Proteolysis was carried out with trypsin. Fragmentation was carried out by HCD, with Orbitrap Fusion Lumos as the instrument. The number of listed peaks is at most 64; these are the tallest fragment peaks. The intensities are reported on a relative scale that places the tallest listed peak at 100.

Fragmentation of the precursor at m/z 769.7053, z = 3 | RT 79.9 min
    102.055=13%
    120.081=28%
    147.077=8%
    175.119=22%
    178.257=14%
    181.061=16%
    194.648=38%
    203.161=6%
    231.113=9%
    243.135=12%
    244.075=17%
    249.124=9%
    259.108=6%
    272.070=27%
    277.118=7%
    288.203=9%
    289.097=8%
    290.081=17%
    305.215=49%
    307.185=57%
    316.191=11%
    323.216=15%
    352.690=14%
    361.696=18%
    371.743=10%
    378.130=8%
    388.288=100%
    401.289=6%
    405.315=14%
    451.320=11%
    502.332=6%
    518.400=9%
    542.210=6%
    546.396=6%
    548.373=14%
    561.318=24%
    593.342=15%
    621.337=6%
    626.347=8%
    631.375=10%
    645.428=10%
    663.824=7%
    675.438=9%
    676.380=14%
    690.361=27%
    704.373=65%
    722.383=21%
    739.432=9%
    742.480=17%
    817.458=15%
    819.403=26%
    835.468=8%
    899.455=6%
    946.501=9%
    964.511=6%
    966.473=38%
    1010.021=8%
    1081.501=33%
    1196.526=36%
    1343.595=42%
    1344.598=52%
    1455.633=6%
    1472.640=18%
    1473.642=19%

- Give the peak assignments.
  102.055: a1, 120.081: imm. F, 175.119: y1, 243.135: internal IE, 249.124: internal EF-CO, 259.108: internal EF-H2O, 272.070: b2-H2O, 277.118: internal EF, 288.203: y2, 290.081: b2, 305.215: tag ion, 352.690: b3-H2O^2, 361.696: b3^2, 378.130: internal FDD, 401.289: y3, 518.400: internal K(tmtpro)I-CO, 546.396: internal K(tmtpro)I, 561.318: y4, 593.342: internal C(cam)K(tmtpro), 675.438: internal K(tmtpro)IE, 690.361: y5, 704.373: b3-H2O, 722.383: b3, 817.458: b4-H2O, 819.403: y6, 835.468: b4, 946.501: b5-H2O, 964.511: b5, 966.473: y7, 1081.501: y8, 1196.526: y9, 1343.595: y10, 1344.598: y10 M+1, 1472.640: y11, 1473.642: y11 M+1

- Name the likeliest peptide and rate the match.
  EC(cam)K(tmtpro)IEFDDFEEC(cam)LLR
Certainty: almost certain, 99%

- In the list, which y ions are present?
  y1, y2, y3, y4, y5, y6, y7, y8, y9, y10 and y11.

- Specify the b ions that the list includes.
  b2, b3, b4 and b5.

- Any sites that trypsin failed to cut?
  After K3; 1 in total.